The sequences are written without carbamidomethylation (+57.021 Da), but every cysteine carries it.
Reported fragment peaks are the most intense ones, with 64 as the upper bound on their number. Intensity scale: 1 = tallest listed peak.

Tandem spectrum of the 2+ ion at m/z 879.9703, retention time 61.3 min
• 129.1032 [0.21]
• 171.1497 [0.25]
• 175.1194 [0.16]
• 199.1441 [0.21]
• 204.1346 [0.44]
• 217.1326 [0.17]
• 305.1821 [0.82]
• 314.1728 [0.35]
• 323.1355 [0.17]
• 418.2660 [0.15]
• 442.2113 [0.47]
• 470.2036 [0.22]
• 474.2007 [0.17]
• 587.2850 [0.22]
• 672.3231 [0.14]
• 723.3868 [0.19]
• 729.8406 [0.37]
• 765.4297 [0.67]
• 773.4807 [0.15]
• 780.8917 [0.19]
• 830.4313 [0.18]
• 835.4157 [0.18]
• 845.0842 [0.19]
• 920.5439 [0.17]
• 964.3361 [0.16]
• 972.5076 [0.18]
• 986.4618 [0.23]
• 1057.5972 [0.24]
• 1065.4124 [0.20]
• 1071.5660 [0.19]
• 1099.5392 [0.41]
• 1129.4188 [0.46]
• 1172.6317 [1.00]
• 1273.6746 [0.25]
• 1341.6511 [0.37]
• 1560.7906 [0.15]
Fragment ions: y1-18 = 129.1032, a2 = 171.1497, b2 = 199.1441, y2 = 204.1346, y3 = 305.1821, b3 = 314.1728, y4 = 418.2660, y13^2+ = 723.3868, y7 = 773.4807, y14^2+ = 780.8917, y15^2+ = 830.4313, y8 = 920.5439, b9 = 986.4618, y9 = 1057.5972, b10 = 1099.5392, y10 = 1172.6317, y11 = 1273.6746, b12 = 1341.6511, y14 = 1560.7906
Candidate: VVDATTDHFILEITGK [very high, 99%]
Precursor error: +3.5 ppm | Bond coverage: 12 of 15 | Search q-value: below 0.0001 | Source protein: Acetolactate synthase small subunit (ilvN, Q57CB9) | Location: 141-156 | Species: Brucella abortus

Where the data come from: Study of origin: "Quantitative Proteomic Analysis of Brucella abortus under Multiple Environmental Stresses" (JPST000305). The biological material was derived from Brucella abortus. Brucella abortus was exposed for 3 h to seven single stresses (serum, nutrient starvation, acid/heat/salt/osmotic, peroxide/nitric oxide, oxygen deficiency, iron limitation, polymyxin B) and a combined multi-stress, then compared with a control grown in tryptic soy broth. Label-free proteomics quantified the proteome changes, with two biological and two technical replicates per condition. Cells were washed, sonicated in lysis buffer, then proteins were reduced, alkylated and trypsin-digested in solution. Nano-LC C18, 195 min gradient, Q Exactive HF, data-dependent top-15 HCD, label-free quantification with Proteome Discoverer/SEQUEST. Digestion of the proteins employed trypsin.